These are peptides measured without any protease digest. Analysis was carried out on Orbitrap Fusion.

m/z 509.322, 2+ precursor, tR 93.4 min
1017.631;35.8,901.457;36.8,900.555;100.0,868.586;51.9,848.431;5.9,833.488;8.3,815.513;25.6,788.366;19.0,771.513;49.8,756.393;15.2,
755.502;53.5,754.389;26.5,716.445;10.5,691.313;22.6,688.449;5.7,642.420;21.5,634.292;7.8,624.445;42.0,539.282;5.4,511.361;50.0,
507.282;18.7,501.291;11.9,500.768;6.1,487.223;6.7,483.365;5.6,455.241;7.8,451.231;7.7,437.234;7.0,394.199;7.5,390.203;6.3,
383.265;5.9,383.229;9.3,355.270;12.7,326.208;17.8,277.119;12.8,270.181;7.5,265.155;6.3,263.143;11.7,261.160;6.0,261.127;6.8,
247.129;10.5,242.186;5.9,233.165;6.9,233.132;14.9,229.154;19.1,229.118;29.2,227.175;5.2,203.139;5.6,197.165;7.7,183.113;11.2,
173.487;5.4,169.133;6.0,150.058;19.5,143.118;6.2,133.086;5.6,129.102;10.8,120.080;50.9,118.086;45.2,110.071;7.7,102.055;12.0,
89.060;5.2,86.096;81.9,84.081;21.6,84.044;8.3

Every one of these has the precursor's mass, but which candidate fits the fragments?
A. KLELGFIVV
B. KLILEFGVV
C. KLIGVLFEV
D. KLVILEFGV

C fits best.

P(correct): 99%
Identified fragments: imm(E-H2O) 84.04; imm(K-NH3) 84.08; imm(L/I) 86.10; imm(E) 102.06; y1 118.09; imm(F) 120.08; LI internal 227.18; y2-H2O 229.12; LF-CO internal 233.17; b2 242.19; y2 247.13; LF internal 261.16; IGV internal 270.18; FE internal 277.12; b3 355.27; LIGV internal 383.27; LFE internal 390.20; y3 394.20; a5 483.37; y4 507.28; b5 511.36; b6 624.45; b7 771.51; b8 900.56; precursor 1017.63
Another precursor seems to contribute: GLFHLGEFV (2+), giving y2 265.16; b4 455.24; b7 754.39; y7 848.43; b8 901.46